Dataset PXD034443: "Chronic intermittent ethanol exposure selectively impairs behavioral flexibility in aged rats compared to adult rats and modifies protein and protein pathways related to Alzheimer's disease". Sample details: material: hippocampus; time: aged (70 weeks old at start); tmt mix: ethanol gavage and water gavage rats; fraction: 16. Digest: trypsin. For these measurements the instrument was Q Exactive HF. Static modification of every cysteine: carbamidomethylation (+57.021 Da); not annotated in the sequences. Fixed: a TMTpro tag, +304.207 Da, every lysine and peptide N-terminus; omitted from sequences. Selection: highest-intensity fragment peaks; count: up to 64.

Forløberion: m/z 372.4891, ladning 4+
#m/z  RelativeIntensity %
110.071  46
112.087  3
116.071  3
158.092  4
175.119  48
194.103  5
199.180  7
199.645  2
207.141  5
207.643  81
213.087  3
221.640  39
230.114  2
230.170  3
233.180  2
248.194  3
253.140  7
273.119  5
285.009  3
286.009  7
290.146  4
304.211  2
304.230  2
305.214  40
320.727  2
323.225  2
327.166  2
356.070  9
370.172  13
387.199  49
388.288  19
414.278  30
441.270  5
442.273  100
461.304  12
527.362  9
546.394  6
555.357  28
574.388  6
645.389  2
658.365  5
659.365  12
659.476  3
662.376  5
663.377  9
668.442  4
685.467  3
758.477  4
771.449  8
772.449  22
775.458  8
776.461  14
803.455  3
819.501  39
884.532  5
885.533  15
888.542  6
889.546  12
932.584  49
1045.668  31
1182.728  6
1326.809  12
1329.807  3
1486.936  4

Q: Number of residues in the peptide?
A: Its length is 7 residues.

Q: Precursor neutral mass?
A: Evaluating 4 × (m/z − 1.00728) gives 1485.927 Da.

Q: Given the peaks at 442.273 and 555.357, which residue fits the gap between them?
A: Subtraction gives 113.084, which matches the residue mass of leucine or isoleucine (L/I) (113.084).

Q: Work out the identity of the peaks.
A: 110.071 [immonium H], 112.087 [immonium R-NH3], 158.092 [y1-NH3], 175.119 [y1], 194.103 [y3^2+], 213.087 [internal-PD], 221.640 [b1^2+], 273.119 [y2-NH3], 290.146 [y2], 305.214 [tag ion], 370.172 [y3-NH3], 387.199 [y3], 414.278 [a1], 442.273 [b1], 527.362 [a2], 546.394 [internal-LK], 555.357 [b2], 645.389 [internal-KPD], 659.476 [internal-LLK], 668.442 [b3], 758.477 [internal-LKPD], 819.501 [y4], 932.584 [y5], 1045.668 [y6], 1486.936 [p]

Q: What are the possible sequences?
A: HLLKPDR [90%]; alternatively HLIKPDR [10%]
Leucine and isoleucine cannot be told apart here.